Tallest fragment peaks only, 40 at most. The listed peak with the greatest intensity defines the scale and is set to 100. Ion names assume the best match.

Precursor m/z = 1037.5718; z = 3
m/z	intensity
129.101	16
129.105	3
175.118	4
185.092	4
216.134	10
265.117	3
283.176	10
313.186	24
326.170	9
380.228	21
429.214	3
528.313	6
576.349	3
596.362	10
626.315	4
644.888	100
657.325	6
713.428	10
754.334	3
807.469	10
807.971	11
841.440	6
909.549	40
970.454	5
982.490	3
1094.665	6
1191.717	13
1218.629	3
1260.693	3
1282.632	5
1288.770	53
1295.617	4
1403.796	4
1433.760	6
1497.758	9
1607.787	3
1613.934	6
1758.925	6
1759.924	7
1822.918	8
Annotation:
175.12,y1
713.43,y6
909.55,y8
1094.67,y10
1191.72,y11
596.36,y11++
1288.77,y12
644.89,y12++
1403.80,y13
1613.93,y15
807.47,y15++
216.13,b2
313.19,b3
528.31,b5
841.44,b8
1497.76,b14
1822.92,b17
1433.76,b14-CH4SO
1758.93,b17-CH4SO
185.09,internal-PS
283.18,internal-PGK
326.17,internal-LDP
380.23,internal-PPGK
429.21,internal-PM(+15.99)LA
576.35,internal-PPGKPV
626.32,internal-PSKPSE
657.33,internal-PM(+15.99)LALD
807.97,y15++ isotope
1759.92,b17-CH4SO isotope
Sequence: SKPSKPSEPM(+15.99)LALDPIDPPGKPVPLNITR - 90%
Chemical formula: C139H232N36O42S; Monoisotopic mass: 3109.6846 Da; Precursor error: +2.9 ppm; Protein's organism: Homo sapiens; Neutral mass: 3109.694 Da; Order not shown by the fragments: S1-K2, S4-K5, P6-E8, P9-D14, P15-I16, G20-K21, P22-V23, P24-T28

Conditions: The biological source of the sample is Homo sapiens. Conditions of this sample: clinical group: histologically normal; time: adult; material: heart; extract: SDS-PAGE gel protein fractionation; method: gel fractionation, LTQ Orbitrap Elite; fraction: 04. Protein digestion was performed with trypsin. The fragments were produced by HCD.